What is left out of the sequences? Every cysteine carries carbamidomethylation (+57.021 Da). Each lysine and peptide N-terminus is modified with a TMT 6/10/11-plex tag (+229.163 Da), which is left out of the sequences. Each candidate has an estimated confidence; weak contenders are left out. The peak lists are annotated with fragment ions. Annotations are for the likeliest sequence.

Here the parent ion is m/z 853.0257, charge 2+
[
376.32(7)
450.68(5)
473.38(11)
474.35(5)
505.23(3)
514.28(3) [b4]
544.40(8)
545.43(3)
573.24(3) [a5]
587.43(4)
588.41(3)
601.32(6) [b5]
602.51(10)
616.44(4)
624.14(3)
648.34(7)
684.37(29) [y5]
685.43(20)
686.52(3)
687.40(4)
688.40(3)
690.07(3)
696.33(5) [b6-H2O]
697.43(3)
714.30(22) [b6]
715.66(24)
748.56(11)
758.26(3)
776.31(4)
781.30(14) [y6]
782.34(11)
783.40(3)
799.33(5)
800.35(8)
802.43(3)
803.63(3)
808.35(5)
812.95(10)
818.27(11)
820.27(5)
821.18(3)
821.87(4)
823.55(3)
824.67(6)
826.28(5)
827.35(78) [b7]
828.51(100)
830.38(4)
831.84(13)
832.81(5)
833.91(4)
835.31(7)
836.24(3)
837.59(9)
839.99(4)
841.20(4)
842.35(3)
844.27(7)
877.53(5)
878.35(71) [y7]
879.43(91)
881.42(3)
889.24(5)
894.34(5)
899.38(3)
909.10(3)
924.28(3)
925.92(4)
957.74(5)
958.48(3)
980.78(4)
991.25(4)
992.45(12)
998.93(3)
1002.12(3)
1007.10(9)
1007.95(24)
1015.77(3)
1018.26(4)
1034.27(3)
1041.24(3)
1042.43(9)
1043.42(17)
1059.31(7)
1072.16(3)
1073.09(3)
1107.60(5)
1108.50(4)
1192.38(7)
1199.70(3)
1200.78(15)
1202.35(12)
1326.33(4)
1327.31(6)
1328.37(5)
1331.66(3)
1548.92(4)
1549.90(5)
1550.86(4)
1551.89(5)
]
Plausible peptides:
  GGGLSLLPPPPGGK | 0.99
PTMs: only the fixed ones; Calculated mass: 1704.0340 Da; Mass error: +1.7 ppm; Share of listed intensity explained: 24%; Backbone bonds with an ion: 6 of 13; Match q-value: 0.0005; Protein: Adaptin ear-binding coat-associated protein 1 (NECAP1, Q8NC96); Location: 181-194

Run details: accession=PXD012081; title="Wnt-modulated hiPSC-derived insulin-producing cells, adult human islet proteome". Sample: Homo sapiens. Protease: trypsin. The spectra come from Orbitrap Fusion, and fragmentation was by CID. Fragment masses are of low resolution, good to about 0.5 m/z.